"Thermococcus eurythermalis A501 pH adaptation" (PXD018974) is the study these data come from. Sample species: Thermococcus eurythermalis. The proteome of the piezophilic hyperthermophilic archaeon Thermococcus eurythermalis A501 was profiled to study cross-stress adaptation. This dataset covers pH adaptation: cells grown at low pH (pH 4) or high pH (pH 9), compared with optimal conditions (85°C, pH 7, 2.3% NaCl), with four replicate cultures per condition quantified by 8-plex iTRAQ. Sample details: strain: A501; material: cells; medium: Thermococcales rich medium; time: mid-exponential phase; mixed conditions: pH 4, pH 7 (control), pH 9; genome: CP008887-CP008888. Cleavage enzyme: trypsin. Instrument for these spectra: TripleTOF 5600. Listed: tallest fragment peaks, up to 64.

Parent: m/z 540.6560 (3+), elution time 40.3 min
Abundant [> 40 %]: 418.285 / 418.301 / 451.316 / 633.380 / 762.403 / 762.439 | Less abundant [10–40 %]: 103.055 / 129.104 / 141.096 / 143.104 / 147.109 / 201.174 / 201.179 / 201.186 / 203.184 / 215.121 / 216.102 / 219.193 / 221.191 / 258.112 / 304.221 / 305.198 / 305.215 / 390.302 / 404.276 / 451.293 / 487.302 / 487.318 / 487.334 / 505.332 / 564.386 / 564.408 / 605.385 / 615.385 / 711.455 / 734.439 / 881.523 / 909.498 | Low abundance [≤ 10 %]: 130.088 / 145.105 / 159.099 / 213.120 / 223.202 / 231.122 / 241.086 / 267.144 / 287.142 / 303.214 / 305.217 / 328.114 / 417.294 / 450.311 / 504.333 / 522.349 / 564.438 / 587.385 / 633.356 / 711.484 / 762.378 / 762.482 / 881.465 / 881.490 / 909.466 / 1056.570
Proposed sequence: [iTRAQ8plex]-ISQEFFLK[iTRAQ8plex] (firm)
Modifications: an iTRAQ 8-plex tag on the N-terminus and an iTRAQ 8-plex tag on K8
Error: -5.1 ppm
Matched intensity: 42%
Cleavages seen: 7 of 7
From protein: Methionine--tRNA ligase (metG, A0A097QVN9)
Position in protein: 103-110
Species: Thermococcus eurythermalis
Order not shown by the fragments: none
Fragment matches:
- b4, 762.44
- y1, 451.32
- b1, 418.30
- b3, 633.38
- b2, 505.33
- b5, 909.50
- whole tag, 305.22
- y2, 564.41
- a1, 390.30
- a4, 734.44
- b2-H2O, 487.32
- a3, 605.39
- b3-H2O, 615.39
- y3, 711.48
- b6, 1056.57